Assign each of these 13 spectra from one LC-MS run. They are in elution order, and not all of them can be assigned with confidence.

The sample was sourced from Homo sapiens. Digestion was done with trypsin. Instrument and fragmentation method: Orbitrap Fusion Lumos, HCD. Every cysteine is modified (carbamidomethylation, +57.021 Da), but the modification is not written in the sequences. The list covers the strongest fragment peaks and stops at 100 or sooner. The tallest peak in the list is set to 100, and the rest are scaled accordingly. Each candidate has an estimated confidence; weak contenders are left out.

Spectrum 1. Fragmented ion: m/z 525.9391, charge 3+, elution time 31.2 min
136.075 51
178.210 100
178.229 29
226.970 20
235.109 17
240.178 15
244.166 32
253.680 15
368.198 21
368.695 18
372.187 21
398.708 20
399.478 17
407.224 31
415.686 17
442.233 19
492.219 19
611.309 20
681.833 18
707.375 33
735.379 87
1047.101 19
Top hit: YAK(gg)QHVPEQHPK - high
Formula: C70H106N22O20 | Error: +0.1 ppm | Cleavages seen: 3 of 11 | Protein's organism: Homo sapiens
Annotation:
136.08: Y immonium
235.11: b2
244.17: y2
368.20: y6^2+
492.22: PEQH internal
735.38: y6

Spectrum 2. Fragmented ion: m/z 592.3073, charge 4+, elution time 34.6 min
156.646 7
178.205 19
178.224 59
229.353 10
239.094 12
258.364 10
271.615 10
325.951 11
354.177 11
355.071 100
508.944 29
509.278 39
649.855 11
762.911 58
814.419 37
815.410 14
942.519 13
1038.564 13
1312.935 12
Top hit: VGKNEQGEPEDLKKPEGK(gg)NR - low
Annotation:
508.94: y12^3+
509.28: y12^3+ M+1
762.91: y12^2+
814.42: y6
942.52: y7

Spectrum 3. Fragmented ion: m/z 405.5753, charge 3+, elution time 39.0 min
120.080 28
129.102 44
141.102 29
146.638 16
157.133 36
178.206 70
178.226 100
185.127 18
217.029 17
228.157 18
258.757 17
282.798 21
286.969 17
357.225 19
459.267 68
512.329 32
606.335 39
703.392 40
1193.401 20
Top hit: RLK(gg)PFGVQR - high
Formula: C54H91N19O13 | Error: -0.2 ppm | Cleavages seen: 3 of 8 | Protein's organism: Homo sapiens
Annotation:
120.08: F immonium
459.27: y4
512.33: b3
606.34: y5
703.39: y6

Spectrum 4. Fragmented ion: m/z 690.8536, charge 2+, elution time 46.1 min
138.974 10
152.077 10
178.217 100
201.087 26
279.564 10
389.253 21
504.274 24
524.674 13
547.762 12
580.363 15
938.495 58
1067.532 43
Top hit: EAIEGTYIDK(gg)K - high
Formula: C60H97N15O22 | Error: -0.4 ppm | Cleavages seen: 5 of 10 | Protein's organism: Homo sapiens
Annotation:
201.09: b2
389.25: y2
504.27: y3
938.50: y7
1067.53: y8

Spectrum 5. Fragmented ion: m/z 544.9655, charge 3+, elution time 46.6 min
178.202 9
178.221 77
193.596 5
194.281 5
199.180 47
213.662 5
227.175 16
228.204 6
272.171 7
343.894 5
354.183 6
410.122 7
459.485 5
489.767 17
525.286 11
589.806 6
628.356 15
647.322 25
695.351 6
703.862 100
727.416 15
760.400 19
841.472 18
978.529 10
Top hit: IILDEAHNVK(gg)NPR - very high
Formula: C70H117N23O22 | Error: +0.2 ppm | Cleavages seen: 10 of 12 | Protein's organism: Homo sapiens
Annotation:
199.18: a2
227.18: b2
272.17: y2
489.77: y7^2+
525.29: y8^2+
589.81: y9^2+
628.36: y4
647.32: y10^2+
695.35: y11-NH3^2+
703.86: y11^2+
727.42: y5
760.40: y12^2+
841.47: y6
978.53: y7

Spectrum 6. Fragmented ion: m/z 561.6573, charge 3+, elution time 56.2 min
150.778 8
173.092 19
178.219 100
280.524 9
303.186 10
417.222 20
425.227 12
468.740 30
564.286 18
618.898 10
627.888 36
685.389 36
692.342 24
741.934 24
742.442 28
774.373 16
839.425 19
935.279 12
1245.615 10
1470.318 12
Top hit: AELDGTILK(gg)SRPLR - low
Annotation:
173.09: a2
627.89: y10^2+
685.39: y11^2+
741.93: y12^2+
742.44: y12^2+ M+1

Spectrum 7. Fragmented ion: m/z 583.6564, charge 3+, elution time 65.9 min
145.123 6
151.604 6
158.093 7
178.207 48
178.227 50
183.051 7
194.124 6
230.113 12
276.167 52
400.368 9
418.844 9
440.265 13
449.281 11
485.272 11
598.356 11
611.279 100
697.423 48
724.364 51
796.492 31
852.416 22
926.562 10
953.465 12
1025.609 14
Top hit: IK(gg)ELVVTQLGYDTR - very high
Formula: C77H129N21O25 | Error: +0.3 ppm | Cleavages seen: 8 of 13 | Protein's organism: Homo sapiens
Annotation:
158.09: y1-NH3
230.11: TQ internal
276.17: y2
440.27: b7-H2O^2+
485.27: b3
598.36: b4
611.28: y5
697.42: b5
724.36: y6
796.49: b6
852.42: y7
953.47: y8
1025.61: b8

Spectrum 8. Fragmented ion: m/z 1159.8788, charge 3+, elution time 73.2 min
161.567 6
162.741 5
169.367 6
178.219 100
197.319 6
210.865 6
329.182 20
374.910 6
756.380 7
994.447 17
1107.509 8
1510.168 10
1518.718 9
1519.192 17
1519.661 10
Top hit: ISGAIGPCVSLNSK(gg)GPCVSENEIGTGGTCQWK - low
Annotation:
329.18: b4
756.38: b8
994.45: y9
1107.51: y10
1510.17: y27-NH3^2+

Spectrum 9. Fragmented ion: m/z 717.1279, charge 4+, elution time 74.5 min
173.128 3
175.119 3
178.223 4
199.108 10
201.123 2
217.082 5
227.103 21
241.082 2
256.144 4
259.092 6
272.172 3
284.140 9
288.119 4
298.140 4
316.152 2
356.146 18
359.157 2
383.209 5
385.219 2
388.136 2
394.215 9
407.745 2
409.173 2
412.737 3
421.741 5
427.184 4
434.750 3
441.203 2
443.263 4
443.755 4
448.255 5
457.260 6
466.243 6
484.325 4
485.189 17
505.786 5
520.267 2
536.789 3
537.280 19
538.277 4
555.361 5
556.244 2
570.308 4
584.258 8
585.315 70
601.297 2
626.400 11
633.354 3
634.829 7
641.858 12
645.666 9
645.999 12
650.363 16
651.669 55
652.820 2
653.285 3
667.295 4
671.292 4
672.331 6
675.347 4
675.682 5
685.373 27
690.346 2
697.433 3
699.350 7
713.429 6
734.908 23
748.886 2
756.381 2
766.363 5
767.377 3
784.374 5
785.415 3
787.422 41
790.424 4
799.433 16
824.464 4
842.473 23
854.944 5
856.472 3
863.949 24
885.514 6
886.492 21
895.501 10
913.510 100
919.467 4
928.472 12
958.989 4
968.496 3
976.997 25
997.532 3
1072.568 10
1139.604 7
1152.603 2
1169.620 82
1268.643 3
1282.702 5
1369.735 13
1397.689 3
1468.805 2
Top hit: KLK(gg)AASEAPEEEVSLPWVHLAYQR - moderate; K(gg)LKAASEAPEEEVSLPWVHLAYQR - very low
Same sequence; the site is what is uncertain.
Protein's organism: Homo sapiens
Annotation (top candidate):
173.13: SL-CO internal
175.12: y1
199.11: PE-CO internal
201.12: SL internal
217.08: SE internal
227.10: PE internal
241.08: EE-H2O internal
256.14: PW-CO internal
259.09: EE internal
284.14: PW internal
288.12: ASE internal
298.14: EAP internal
316.15: EVS internal
356.15: PEE internal
359.16: AASE internal
383.21: PWV internal
385.22: K(gg)AA internal
388.14: EEE internal
394.22: y6^2+
412.74: b7-H2O^2+
421.74: b7^2+
427.18: EAPE internal
448.26: b8-H2O^2+
457.26: b8^2+
466.24: y3
484.33: b3
485.19: PEEE internal
505.79: b9^2+
520.27: PWVH internal
536.79: y8^2+
537.28: y4
555.36: b4
570.31: b10^2+
584.26: PEEEV internal
585.32: y9^2+
626.40: b5
633.35: PWVHL internal
634.83: b11^2+
641.86: y10^2+
650.36: y5
651.67: y16^3+
671.29: PEEEVS internal
675.35: y17^3+
675.68: y17^3+ M+1
685.37: y11^2+
690.35: b12-H2O^2+
699.35: b12^2+
713.43: b6
734.91: y12^2+
748.89: b13^2+
787.42: y6
790.42: y13-H2O^2+
799.43: y13^2+
824.46: b7-H2O
842.47: b7
854.94: y14-H2O^2+
863.95: y14^2+
885.51: a8
886.49: y7
895.50: b8-H2O
913.51: b8
919.47: y15-H2O^2+
928.47: y15^2+
977.00: y16^2+
1072.57: y8
1139.60: b10
1152.60: y9-NH3
1169.62: y9
1268.64: b11
1282.70: y10
1369.74: y11
1397.69: b12
1468.81: y12

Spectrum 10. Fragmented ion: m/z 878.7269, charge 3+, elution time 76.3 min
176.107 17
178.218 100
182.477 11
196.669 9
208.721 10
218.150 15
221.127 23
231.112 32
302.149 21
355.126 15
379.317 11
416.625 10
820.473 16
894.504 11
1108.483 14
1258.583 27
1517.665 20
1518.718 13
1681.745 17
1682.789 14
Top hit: FTAVEDQYYCVDCYK(gg)NFVAK - high
Formula: C118H168N28O37S2 | Error: +0.8 ppm | Cleavages seen: 5 of 19 | Protein's organism: Homo sapiens
Annotation:
218.15: y2
221.13: a2
231.11: b2-H2O
302.15: b3-H2O
820.47: y6
1108.48: y16^2+
1258.58: y9
1517.67: y11

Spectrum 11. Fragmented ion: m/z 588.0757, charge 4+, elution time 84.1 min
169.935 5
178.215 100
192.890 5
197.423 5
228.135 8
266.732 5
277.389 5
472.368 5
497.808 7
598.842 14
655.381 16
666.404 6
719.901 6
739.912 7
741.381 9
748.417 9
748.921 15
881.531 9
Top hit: INLEAAELGEISDIHTK(gg)LLR - high
Formula: C102H173N29O34 | Error: +1.6 ppm | Cleavages seen: 8 of 19 | Protein's organism: Homo sapiens
Annotation:
228.14: b2
497.81: y7^2+
598.84: y9^2+
655.38: y10^2+
719.90: y11^2+
739.91: y12-NH3^2+
741.38: b7
748.42: y12^2+
748.92: y12^2+ M+1
881.53: y6

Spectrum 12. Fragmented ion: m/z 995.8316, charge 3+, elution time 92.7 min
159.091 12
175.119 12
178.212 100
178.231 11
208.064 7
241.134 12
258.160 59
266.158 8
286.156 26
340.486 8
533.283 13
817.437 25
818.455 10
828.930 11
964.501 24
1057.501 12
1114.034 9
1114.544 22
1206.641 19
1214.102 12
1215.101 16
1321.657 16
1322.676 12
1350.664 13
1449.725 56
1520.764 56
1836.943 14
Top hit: WVTTASLLDYDTVAGADK(gg)FGNICVVR - high
Formula: C132H205N35O42S | Error: +0.9 ppm | Cleavages seen: 12 of 25 | Protein's organism: Homo sapiens
Annotation:
159.09: W immonium
175.12: y1
258.16: a2
286.16: b2
533.28: y4
817.44: y7
964.50: y8
1057.50: y18^2+
1114.03: y19^2+
1114.54: y19^2+ M+1
1206.64: y9
1214.10: y21^2+
1321.66: y10
1350.66: y24^2+
1449.73: y12
1520.76: y13

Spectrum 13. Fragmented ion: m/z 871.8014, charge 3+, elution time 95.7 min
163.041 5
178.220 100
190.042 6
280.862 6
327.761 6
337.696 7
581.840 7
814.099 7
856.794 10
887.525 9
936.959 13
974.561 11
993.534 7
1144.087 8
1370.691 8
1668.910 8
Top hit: VDLSNVLDLHAFDSLSGISLQK(gg)K - low
Annotation:
887.53: y7
974.56: y8
993.53: y17^2+